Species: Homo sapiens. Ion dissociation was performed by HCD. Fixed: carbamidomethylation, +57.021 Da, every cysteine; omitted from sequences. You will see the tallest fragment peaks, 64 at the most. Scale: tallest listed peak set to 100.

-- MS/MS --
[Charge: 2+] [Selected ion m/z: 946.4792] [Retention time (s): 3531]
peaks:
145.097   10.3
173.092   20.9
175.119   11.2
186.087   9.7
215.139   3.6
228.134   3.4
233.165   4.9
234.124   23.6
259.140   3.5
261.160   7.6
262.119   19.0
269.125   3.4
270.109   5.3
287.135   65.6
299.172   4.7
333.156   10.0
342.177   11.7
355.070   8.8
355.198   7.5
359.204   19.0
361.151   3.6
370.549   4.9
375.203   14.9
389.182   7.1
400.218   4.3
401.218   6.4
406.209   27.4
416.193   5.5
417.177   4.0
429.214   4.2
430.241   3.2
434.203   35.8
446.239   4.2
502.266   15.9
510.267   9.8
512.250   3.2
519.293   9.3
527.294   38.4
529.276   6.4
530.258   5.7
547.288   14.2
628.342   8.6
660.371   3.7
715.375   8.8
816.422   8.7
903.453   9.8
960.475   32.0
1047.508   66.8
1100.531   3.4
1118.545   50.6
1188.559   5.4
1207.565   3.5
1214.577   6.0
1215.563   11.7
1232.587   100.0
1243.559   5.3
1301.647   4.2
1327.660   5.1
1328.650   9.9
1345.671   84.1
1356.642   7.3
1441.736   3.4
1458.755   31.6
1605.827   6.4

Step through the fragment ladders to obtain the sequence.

The precursor's neutral mass is 1890.944 Da, given m/z 946.4792 and charge 2+.

The y series goes from the C-terminus, and its starting value is water plus a proton (19.018):
y1 175.119: +156.101 = R
y3 359.204: +184.085 = a mass that would fit P + S
y4 430.241: +71.037 = A
y5 527.294: +97.053 = P
y6 628.342: +101.048 = T
y7 715.375: +87.033 = S
y8 816.422: +101.047 = T
y9 903.453: +87.031 = S
y10 960.475: +57.022 = G
y11 1047.508: +87.033 = S
y12 1118.545: +71.037 = A
y13 1232.587: +114.042 = N
y14 1345.671: +113.084 = L/I
y15 1458.755: +113.084 = L/I
y16 1605.827: +147.072 = F
Between the last y ion and the whole peptide (MH+): 286.12 = an unassigned stretch

The b series goes from the N-terminus, and its starting value is a proton (1.007):
b2 173.092: +172.085 = a mass that would fit A + T
b3 287.135: +114.043 = N
b4 434.203: +147.068 = F
b5 547.288: +113.085 = L/I
b6 660.371: +113.083 = L/I

So far the sequence reads <gap 172.085>NFLLNASGSTSTPA<gap 184.085>R, with masses in place of the unread parts. Mass does not tell L from I, so L stands for either.

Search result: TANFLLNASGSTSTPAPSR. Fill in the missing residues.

172.085: TA, 172.085 by calculation
184.085: PS, 184.085 by calculation
Calculated mass 1890.944 Da; observed 1890.944 Da.

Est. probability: 0.99
What each peak is: y1 (175.119), y3 (359.204), y4 (430.241), y5 (527.294), y6 (628.342), y7 (715.375), y8 (816.422), y9 (903.453), y10 (960.475), y11 (1047.508), y12 (1118.545), y13 (1232.587), y14 (1345.671), y15 (1458.755), y16 (1605.827), b2 (173.092), b3 (287.135), b4 (434.203), b5 (547.288), b6 (660.371), y3-NH3 (342.177), y5-NH3 (510.267), y12-H2O (1100.531), y13-H2O (1214.577), y13-NH3 (1215.563), y14-H2O (1327.660), y14-NH3 (1328.650), y15-NH3 (1441.736), b3-H2O (269.125), b3-NH3 (270.109), b4-H2O (416.193), b4-NH3 (417.177), b5-H2O (529.276), b5-NH3 (530.258), a2 (145.097), a3 (259.140), a4 (406.209), a5 (519.293), int(AN) (186.087), int(LN) (228.134), int(FL-CO) (233.165), int(NF-CO) (234.124), int(FL) (261.160), int(NF) (262.119), int(LNA) (299.172), int(ANF) (333.156), int(NFL) (375.203), int(ANFL) (446.239)